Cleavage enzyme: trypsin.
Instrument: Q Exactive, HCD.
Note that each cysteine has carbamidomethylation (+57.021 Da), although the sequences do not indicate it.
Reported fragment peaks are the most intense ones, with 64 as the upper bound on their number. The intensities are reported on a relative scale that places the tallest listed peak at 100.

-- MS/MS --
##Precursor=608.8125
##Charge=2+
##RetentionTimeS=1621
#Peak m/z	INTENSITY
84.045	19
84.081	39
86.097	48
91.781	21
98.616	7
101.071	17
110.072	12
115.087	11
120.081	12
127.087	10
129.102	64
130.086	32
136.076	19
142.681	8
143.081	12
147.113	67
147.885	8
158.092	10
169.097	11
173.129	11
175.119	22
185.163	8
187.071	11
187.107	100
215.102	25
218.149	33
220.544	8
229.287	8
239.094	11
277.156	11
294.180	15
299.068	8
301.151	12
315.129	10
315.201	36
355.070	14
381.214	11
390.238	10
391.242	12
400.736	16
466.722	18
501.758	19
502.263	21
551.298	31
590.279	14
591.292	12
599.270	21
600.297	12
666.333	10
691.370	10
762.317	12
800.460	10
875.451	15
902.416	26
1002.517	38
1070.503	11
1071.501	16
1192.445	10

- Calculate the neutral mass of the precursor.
  Subtract 1.00728 from the m/z and multiply the result by 2: 1215.610 Da.

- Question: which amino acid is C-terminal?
  Lysine, K.

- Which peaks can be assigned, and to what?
  y1: 147.113
y2: 218.149
y3: 315.201
y7: 800.460
y7++: 400.736
y9: 1002.517
y9++: 501.758
y10++: 551.298
b2: 215.102
b8: 902.416
b10: 1070.503
y1-H2O: 129.102
y1-NH3: 130.086
a2: 187.107
precursor-NH3++: 600.297
PA internal: 169.097
imm E-H2O: 84.045
imm K-NH3: 84.081
imm L/I: 86.097
y9++ iso1: 502.263

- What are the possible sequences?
  DVSDERLSPAK (confidence 0.99)